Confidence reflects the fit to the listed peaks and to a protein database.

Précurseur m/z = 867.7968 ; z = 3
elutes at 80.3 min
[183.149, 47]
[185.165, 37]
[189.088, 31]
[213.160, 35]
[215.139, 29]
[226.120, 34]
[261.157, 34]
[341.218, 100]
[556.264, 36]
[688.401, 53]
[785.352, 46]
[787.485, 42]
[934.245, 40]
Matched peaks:
mz,ion
261.16,y2 +NK
785.35,y6
213.16,b2 +LV
341.22,b3 +Q
688.40,b6 +LYA
185.17,a2
Interpretation: LVQLYAVVSEEPIYIVTEYMNK (0.90)
Formula: C121H189N25O36S | Mass error: +9.1 ppm | Share of listed intensity explained: 54% | Bonds covered: 5 of 21 | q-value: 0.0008 | Taxon: Mus musculus | Order not shown by the fragments: L1-V2, L4-A6, V7-V16, T17-M20, N21-K22

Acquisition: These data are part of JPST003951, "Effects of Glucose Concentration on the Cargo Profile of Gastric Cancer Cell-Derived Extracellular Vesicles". The specimen is from Mus musculus. Proteins were proteolysed with trypsin. The instrument was Q Exactive.